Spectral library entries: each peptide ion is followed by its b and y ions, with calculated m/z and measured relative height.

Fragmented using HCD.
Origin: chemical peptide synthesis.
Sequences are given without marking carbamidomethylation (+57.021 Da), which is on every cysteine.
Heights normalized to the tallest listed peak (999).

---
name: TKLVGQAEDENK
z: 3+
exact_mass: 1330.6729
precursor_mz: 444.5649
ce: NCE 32
mass: [147.113, 230.150, 250.166, 253.116, 261.156, 314.195, 317.638, 343.234, 353.156, 390.198, 442.302, 499.324, 505.225, 615.820, 627.382, 634.268, 698.420, 705.305, 827.462, 833.364, 890.385, 989.453]
relInt: [173, 381, 31, 15, 730, 78, 19, 349, 19, 276, 436, 203, 999, 37, 213, 793, 87, 913, 11, 11, 114, 28]
annotation: ["y1", "b2", "b5 2+", "y4 2+", "y2", "b6 2+", "y5 2+", "b3", "y6 2+", "y3", "b4", "b5", "y4", "y11 2+", "b6", "y5", "b7", "y6", "b8", "y7", "y8", "y9"]

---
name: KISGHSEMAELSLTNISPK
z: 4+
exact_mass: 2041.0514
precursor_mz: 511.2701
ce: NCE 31
mass: [147.113, 242.186, 244.166, 305.669, 330.190, 331.198, 370.190, 386.732, 395.197, 424.208, 435.711, 444.282, 471.229, 495.585, 523.299, 535.750, 558.325, 571.294, 592.292, 610.331, 635.808, 659.372, 739.373, 760.387, 772.456, 859.488, 870.414, 941.451, 1070.494]
relInt: [91, 17, 487, 16, 47, 419, 104, 42, 9, 38, 131, 172, 392, 29, 58, 999, 413, 26, 372, 14, 259, 950, 49, 15, 215, 169, 66, 88, 181]
annotation: ["y1", "b2", "y2", "b6 2+", "y6 2+", "y3", "b7 2+", "y7 2+", "b11 3+", "b12 3+", "b8 2+", "y4", "b9 2+", "b14 3+", "b5", "b10 2+", "y5", "b16 3+", "b11 2+", "b6", "b12 2+", "y6", "b7", "y14 2+", "y7", "y8", "b8", "b9", "b10"]

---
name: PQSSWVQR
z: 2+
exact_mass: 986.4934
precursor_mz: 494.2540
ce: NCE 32
mass: [175.119, 226.119, 303.178, 313.151, 402.246, 445.728, 586.262, 588.325, 675.357, 685.330, 762.389, 890.448]
relInt: [194, 452, 82, 81, 78, 41, 21, 109, 207, 25, 999, 382]
annotation: ["y1", "b2", "y2", "b3", "y3", "y7 2+", "b5", "y4", "y5", "b6", "y6", "y7"]

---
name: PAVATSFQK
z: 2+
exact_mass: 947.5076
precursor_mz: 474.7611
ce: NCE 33
mass: [147.113, 169.097, 268.166, 275.171, 339.203, 422.240, 440.250, 509.272, 527.282, 610.320, 681.357, 780.425, 802.409, 851.462]
relInt: [170, 999, 255, 151, 73, 145, 21, 190, 36, 247, 503, 605, 15, 454]
annotation: ["y1", "b2", "b3", "y2", "b4", "y3", "b5", "y4", "b6", "y5", "y6", "y7", "b8", "y8"]

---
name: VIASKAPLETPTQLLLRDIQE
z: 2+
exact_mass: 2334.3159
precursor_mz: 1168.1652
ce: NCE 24
mass: [213.160, 284.197, 371.229, 499.324, 570.361, 660.331, 667.414, 773.415, 780.498, 883.488, 886.499, 909.540, 916.554, 919.007, 974.067, 983.054, 999.583, 1010.588, 1026.570, 1030.609, 1062.089, 1094.639, 1118.631, 1325.742, 1426.790, 1449.831, 1555.833, 1675.999, 1765.969, 1837.007]
relInt: [68, 68, 154, 363, 999, 97, 25, 46, 75, 61, 48, 181, 50, 89, 184, 83, 40, 126, 169, 220, 221, 269, 23, 199, 221, 27, 91, 34, 889, 257]
annotation: ["b2", "b3", "b4", "b5", "b6", "y5", "b7", "y6", "b8", "y15 2+", "y7", "b9", "b17 2+", "y16 2+", "b18 2+", "y17 2+", "y8", "b10", "y18 2+", "b19 2+", "y19 2+", "b20 2+", "y20 2+", "y11", "y12", "b14", "y13", "b16", "y15", "y16"]

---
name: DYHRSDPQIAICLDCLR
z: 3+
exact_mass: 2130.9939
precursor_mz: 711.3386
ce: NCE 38
mass: [175.119, 288.203, 387.662, 416.156, 418.691, 436.188, 448.234, 500.218, 556.760, 563.261, 572.258, 659.290, 676.345, 774.317, 836.375, 871.369, 949.459, 999.428, 1020.497, 1133.581, 1183.549]
relInt: [436, 42, 451, 49, 36, 199, 536, 830, 52, 241, 44, 272, 387, 999, 939, 57, 593, 576, 622, 179, 58]
annotation: ["y1", "y2", "b6 2+", "b3", "y6 2+", "b7 2+", "y3", "b8 2+", "b9 2+", "y4", "b4", "b5", "y5", "b6", "y6", "b7", "y7", "b8", "y8", "y9", "b10"]

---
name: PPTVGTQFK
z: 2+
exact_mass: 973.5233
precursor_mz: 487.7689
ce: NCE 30
mass: [147.113, 195.113, 262.147, 294.181, 439.243, 580.309, 679.377, 681.357, 780.425, 828.425, 877.478]
relInt: [598, 51, 58, 125, 640, 171, 253, 111, 310, 48, 999]
annotation: ["y1", "b2", "y4 2+", "y2", "y8 2+", "y5", "y6", "b7", "y7", "b8", "y8"]

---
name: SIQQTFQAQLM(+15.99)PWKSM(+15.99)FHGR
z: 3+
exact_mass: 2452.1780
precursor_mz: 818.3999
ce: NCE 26
mass: [175.119, 201.123, 329.182, 457.241, 558.288, 581.285, 654.802, 705.357, 711.344, 750.335, 775.374, 810.892, 874.922, 878.430, 948.456, 998.980, 1063.009, 1127.038, 1161.562]
relInt: [77, 439, 452, 191, 213, 371, 72, 227, 185, 85, 262, 685, 614, 72, 931, 999, 984, 405, 93]
annotation: ["y1", "b2", "b3", "b4", "b5", "y9 2+", "y10 2+", "b6", "y11 2+", "y6", "y12 2+", "y13 2+", "y14 2+", "y7", "y15 2+", "y16 2+", "y17 2+", "y18 2+", "y9"]

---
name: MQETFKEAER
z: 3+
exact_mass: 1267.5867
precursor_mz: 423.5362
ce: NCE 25
mass: [175.119, 260.106, 304.162, 316.672, 375.199, 389.149, 390.206, 440.730, 490.197, 504.241, 505.251, 569.280, 632.336, 637.265, 779.405, 880.452]
relInt: [161, 158, 18, 68, 78, 19, 77, 148, 17, 235, 807, 999, 97, 15, 27, 60]
annotation: ["y1", "b2", "y2", "y5 2+", "y3", "b3", "y6 2+", "y7 2+", "b4", "y4", "y8 2+", "y9 2+", "y5", "b5", "y6", "y7"]

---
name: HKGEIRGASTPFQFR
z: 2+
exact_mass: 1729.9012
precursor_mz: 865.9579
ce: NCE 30
mass: [175.119, 266.161, 322.187, 452.225, 565.309, 640.349, 641.339, 694.367, 705.368, 721.410, 733.381, 778.902, 797.428, 882.447, 953.484, 1010.505, 1037.549, 1281.670, 1409.728, 1556.797]
relInt: [643, 339, 78, 141, 51, 999, 115, 198, 227, 179, 240, 152, 254, 63, 85, 443, 155, 99, 66, 144]
annotation: ["y1", "b2", "y2", "b4", "b5", "y11 2+", "b12 2+", "y5", "b13 2+", "b6", "y13 2+", "b14 2+", "y14 2+", "y7", "y8", "y9", "b10", "b12", "b13", "b14"]

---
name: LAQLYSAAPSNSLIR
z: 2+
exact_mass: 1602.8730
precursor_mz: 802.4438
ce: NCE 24
mass: [175.119, 185.128, 288.203, 313.187, 393.727, 401.287, 426.271, 429.246, 488.319, 508.280, 589.334, 589.812, 602.362, 646.354, 676.366, 689.394, 710.383, 745.902, 747.404, 786.447, 818.441, 857.484, 915.493, 928.521, 1002.525, 1015.553, 1116.568, 1178.616, 1203.600, 1291.700, 1316.684, 1419.759, 1429.769]
relInt: [38, 45, 17, 538, 3, 11, 235, 3, 19, 1, 175, 7, 9, 10, 69, 21, 65, 8, 82, 999, 165, 454, 3, 273, 1, 555, 1, 373, 2, 118, 2, 7, 4]
annotation: ["y1", "b2", "y2", "b3", "y7 2+", "y3", "b4", "y8 2+", "y4", "y10 2+", "b5", "y11 2+", "y5", "y12 2+", "b6", "y6", "y13 2+", "y14 2+", "b7", "y7", "b8", "y8", "b9", "y9", "b10", "y10", "b11", "y11", "b12", "y12", "b13", "y13", "b14"]

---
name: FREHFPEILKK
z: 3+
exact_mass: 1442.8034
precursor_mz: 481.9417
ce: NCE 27
mass: [147.113, 251.192, 275.208, 285.643, 304.177, 359.177, 364.239, 388.292, 407.703, 433.219, 437.773, 472.225, 501.376, 506.303, 528.767, 570.278, 585.309, 630.419, 648.875, 649.356, 717.347, 727.471, 874.540, 943.442, 1056.526, 1169.610]
relInt: [203, 4, 67, 272, 12, 483, 833, 57, 42, 23, 172, 237, 109, 5, 208, 999, 89, 89, 5, 70, 423, 666, 23, 32, 41, 52]
annotation: ["y1", "y4 2+", "y2", "b4 2+", "b2", "b5 2+", "y6 2+", "y3", "b6 2+", "b3", "y7 2+", "b7 2+", "y4", "y8 2+", "b8 2+", "b4", "b9 2+", "y5", "y10 2+", "b10 2+", "b5", "y6", "y7", "b7", "b8", "b9"]

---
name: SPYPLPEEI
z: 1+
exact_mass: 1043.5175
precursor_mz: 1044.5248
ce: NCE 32
mass: [132.102, 185.092, 261.145, 348.155, 390.187, 445.208, 487.240, 558.292, 600.324, 697.377, 860.440]
relInt: [19, 141, 30, 234, 25, 311, 999, 136, 70, 174, 53]
annotation: ["y1", "b2", "y2", "b3", "y3", "b4", "y4", "b5", "y5", "y6", "y7"]

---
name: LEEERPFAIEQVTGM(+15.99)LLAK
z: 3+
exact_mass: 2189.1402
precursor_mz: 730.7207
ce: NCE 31
mass: [147.113, 218.150, 243.134, 331.234, 375.215, 424.749, 444.318, 486.743, 543.285, 607.806, 648.375, 657.320, 671.836, 749.423, 848.491, 901.441, 909.993, 972.479, 974.514, 976.550, 1085.563, 1105.592, 1214.605, 1342.664]
relInt: [415, 257, 476, 88, 75, 47, 79, 343, 141, 206, 418, 130, 170, 999, 417, 125, 63, 774, 211, 206, 463, 82, 358, 172]
annotation: ["y1", "y2", "b2", "y3", "y7 2+", "y8 2+", "y4", "b8 2+", "b9 2+", "b10 2+", "y6", "b5", "b11 2+", "y7", "y8", "b7", "y16 2+", "b8", "y17 2+", "y9", "b9", "y10", "b10", "b11"]